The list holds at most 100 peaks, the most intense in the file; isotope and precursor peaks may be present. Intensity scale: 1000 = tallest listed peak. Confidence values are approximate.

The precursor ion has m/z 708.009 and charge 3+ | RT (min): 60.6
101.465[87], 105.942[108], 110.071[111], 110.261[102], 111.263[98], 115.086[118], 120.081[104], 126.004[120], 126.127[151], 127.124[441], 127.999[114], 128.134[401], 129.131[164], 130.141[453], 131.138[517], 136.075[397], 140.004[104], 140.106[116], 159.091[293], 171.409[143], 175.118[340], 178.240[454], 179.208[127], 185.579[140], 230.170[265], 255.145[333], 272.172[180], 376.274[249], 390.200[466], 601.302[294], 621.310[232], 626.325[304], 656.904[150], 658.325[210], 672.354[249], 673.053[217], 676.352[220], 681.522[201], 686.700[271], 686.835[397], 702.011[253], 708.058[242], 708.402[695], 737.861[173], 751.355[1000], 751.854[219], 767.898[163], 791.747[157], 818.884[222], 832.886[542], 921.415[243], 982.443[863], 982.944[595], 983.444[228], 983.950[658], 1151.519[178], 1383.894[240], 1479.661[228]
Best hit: (+229.16)-C(+57.02)PRPQGFENGEYWPR
Estimated probability: 99%
Modified residues: a TMT 6/10/11-plex tag on the N-terminus and carbamidomethylation on C1; Chemical formula: C92[13C]4H137N26[15N]O26S; Monoisotopic mass: 2121.0053 Da; From protein: Complement factor B (CFB, A0ABI7YSR0); Taxon: Felis catus; Residues whose order the peaks leave open: P2-R3, P4-E8
Peak labels:
- 175.118: y1
- 272.172: y2
- 621.310: y4
- 921.415: y7
- 1479.661: y12
- 390.200: b1
- 601.302: b8²⁺
- 658.325: b9²⁺
- 686.835: b10²⁺
- 751.355: b11²⁺
- 832.886: b12²⁺
- 255.145: y2-NH3
- 626.325: b3-NH3
- 702.011: precursor-H2O³⁺
- 120.081: F immonium
- 136.075: Y immonium
- 159.091: W immonium
- 230.170: whole tag
- 126.127: reporter ion
- 127.124: reporter ion
- 128.134: reporter ion
- 129.131: reporter ion
- 130.141: reporter ion
- 131.138: reporter ion
- 751.854: b11²⁺ iso1

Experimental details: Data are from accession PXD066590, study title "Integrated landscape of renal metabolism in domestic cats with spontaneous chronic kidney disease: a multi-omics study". Taxonomy: Felis catus. Conditions of this sample: material: kidney medulla. enzyme=trypsin. Acquisition was done on Orbitrap Fusion Lumos.